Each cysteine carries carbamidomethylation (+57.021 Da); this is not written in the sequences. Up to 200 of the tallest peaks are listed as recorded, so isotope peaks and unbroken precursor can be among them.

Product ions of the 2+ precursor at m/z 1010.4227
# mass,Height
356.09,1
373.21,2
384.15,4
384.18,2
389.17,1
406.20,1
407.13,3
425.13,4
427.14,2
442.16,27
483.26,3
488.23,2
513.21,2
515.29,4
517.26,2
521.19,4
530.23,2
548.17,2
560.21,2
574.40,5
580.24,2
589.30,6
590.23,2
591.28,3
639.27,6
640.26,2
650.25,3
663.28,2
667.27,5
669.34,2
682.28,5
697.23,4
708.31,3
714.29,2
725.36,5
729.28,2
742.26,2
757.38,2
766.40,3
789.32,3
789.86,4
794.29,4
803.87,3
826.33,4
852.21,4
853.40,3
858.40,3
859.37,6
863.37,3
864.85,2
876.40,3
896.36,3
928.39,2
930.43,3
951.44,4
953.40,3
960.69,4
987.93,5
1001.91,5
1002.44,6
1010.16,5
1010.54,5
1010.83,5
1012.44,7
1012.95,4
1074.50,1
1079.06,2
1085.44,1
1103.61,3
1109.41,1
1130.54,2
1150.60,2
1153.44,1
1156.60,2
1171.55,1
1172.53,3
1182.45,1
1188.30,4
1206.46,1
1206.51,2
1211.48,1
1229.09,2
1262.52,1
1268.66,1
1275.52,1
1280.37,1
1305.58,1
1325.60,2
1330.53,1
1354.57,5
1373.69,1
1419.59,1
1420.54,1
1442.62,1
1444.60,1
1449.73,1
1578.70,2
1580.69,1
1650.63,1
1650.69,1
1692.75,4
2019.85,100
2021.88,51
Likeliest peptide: PDNDPQGPWCYTTDPEK
Certainty: fair, 75%
Other contenders: another sequence or form (speculative, 25%)
Measured neutral mass: 2018.831 Da
Fragment assignments: 373.21 = y3; 488.23 = y4; 853.40 = y7; 1578.70 = y13; 789.86 = y13++; 442.16 = b4; 667.27 = b6; 1330.53 = b11; 640.26 = y10-NH3++; 953.40 = y16-NH3++; 425.13 = b4-NH3; 650.25 = b6-NH3; 1001.91 = p-NH3++; 2019.85 = p

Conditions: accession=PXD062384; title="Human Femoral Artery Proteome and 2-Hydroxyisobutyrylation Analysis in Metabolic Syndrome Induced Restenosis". Biological source: Homo sapiens. Enzymatic digestion was performed using trypsin. Run on timsTOF Pro. Multiply charged fragments may be listed at their singly charged m/z, since the data were charge-deconvoluted.